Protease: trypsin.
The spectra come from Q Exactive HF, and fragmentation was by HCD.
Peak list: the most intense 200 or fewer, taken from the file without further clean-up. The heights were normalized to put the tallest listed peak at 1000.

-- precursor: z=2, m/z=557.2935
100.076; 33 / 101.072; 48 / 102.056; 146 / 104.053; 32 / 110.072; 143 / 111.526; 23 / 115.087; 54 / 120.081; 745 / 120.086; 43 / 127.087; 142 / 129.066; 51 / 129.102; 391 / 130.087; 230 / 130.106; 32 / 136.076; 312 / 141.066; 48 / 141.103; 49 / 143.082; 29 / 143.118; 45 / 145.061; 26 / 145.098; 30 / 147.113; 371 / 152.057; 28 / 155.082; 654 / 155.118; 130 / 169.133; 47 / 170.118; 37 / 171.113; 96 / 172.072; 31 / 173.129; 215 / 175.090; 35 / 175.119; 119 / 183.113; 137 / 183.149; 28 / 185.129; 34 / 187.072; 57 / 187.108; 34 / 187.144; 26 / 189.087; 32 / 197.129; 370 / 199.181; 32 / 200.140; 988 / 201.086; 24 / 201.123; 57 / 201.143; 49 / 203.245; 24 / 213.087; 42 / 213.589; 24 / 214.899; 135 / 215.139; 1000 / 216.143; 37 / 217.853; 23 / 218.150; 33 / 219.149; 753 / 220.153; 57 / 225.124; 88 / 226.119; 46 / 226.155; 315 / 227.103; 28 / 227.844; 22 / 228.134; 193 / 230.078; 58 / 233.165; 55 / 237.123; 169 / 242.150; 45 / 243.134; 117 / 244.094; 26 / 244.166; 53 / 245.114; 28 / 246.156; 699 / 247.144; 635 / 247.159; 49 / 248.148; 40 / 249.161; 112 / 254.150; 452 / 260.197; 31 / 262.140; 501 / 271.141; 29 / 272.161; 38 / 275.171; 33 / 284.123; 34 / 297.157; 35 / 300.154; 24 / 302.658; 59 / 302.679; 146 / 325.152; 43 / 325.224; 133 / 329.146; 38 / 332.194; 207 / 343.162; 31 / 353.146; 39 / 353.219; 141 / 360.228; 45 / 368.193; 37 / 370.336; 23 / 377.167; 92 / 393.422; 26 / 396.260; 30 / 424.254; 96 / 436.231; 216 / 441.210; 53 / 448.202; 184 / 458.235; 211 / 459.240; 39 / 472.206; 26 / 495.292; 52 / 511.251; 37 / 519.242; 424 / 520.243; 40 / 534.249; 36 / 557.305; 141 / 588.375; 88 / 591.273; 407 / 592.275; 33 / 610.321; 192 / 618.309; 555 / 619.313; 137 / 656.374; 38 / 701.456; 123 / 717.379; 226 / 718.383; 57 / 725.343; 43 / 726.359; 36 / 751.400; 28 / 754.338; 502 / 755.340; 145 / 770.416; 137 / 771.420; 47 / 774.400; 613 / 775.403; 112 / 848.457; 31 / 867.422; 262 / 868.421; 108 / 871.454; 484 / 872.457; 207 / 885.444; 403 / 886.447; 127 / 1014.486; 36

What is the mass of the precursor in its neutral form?
A neutral mass of 1112.572 Da follows from (m/z − 1.00728) × 2.

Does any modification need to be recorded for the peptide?
Yes (deamidation on N9).

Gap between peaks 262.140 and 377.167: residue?
The step is 115.027; asparagine (N) with deamidation has residue mass 115.027 and matches it.

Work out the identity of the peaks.
102.056 a1; 129.102 y1-H2O; 130.087 y1-NH3; 130.106 y1-H2O isotope; 147.113 y1; 215.139 a2; 216.143 a2 isotope; 225.124 b2-H2O; 242.150 int VAA; 243.134 b2; 245.114 y2-NH3; 254.150 int PGV; 262.140 y2; 353.219 int PGVV; 377.167 y3; 424.254 int PGVVA; 436.231 y9++; 448.202 y4; 495.292 int PGVVAA; 519.242 y5; 520.243 y5 isotope; 618.309 y6; 619.313 y6 isotope; 717.379 y7; 718.383 y7 isotope; 774.400 y8; 775.403 y8 isotope; 871.454 y9; 872.457 y9 isotope

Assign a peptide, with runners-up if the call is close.
ELPGVVAAN[+0.9840]DK
Posterior probability: 99%

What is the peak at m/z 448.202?
The peak at m/z 448.202 is assigned to y4, which represents the last 4 residues (ANDK), charge 1+.

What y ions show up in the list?
y1, y2, y3, y4, y5, y6, y7, y8 and y9.

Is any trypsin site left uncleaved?
Missed sites: 0.

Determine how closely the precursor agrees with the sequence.
The deviation from the calculated m/z of 557.2930 is +1.0 ppm.